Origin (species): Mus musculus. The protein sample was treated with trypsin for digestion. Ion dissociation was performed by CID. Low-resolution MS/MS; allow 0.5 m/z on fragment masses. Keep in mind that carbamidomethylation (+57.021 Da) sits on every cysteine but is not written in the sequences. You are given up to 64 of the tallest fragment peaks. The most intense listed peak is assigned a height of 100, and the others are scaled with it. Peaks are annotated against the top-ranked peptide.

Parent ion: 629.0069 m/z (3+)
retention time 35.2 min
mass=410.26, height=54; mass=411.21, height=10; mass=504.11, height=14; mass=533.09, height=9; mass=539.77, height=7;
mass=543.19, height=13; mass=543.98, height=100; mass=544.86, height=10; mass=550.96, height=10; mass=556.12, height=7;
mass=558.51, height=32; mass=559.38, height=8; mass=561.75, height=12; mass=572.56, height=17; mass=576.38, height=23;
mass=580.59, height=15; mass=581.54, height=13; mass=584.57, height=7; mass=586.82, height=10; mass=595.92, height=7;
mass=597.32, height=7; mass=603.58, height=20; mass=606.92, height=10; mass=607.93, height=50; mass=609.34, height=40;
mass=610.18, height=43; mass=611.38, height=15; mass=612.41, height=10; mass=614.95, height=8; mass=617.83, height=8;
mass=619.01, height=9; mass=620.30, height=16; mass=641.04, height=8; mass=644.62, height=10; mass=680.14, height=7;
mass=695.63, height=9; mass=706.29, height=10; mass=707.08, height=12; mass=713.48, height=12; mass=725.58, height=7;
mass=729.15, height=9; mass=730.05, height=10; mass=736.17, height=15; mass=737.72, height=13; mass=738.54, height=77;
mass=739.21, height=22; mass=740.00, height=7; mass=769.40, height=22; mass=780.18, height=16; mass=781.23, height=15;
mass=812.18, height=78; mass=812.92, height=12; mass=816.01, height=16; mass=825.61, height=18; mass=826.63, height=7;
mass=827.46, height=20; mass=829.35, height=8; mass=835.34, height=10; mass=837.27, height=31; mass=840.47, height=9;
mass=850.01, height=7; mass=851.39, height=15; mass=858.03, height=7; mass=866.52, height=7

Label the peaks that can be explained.
y6 at 713.48 | y7 at 827.46 | y13++ at 738.54 | y14++ at 812.18 | b4 at 410.26 | b16-H2O++ at 858.03 | b4 M+1 at 411.21

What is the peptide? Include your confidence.
AGK[Label:13C(6)]FPSLLTHNENM[Oxidation]VAK[Label:13C(6)], secure

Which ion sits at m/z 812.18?
The signal at m/z 812.18 is annotated y14++: the last 14 residues (FPSLLTHNENMVAK), charge 2+.

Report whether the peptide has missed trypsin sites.
No missed cleavages.